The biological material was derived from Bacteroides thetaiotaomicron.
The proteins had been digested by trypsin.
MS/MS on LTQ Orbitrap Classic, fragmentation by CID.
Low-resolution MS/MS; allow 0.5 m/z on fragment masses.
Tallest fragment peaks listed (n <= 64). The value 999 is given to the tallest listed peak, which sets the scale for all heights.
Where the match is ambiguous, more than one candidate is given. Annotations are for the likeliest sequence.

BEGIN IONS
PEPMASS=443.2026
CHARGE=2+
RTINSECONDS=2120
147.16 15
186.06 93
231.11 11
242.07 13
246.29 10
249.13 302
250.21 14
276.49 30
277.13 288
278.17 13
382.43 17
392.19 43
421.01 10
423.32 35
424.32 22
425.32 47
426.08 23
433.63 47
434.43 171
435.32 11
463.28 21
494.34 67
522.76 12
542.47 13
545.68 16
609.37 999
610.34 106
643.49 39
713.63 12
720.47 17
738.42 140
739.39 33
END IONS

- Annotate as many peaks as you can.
  147.16 -> y1, 423.32 -> y3, 494.34 -> y4, 609.37 -> y5, 738.42 -> y6, 277.13 -> b2, 392.19 -> b3, 463.28 -> b4, 610.34 -> b5, 739.39 -> b6, 249.13 -> a2, 434.43 -> precursor-H2O++

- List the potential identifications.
  FEDAFEK, 99%

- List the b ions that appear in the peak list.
  b2, b3, b4, b5 and b6.

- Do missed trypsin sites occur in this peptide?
  None.

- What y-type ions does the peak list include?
  y1, y3, y4, y5 and y6.

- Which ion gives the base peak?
  The signal at m/z 609.37 corresponds to y5, namely the last 5 residues (DAFEK), charge 1+.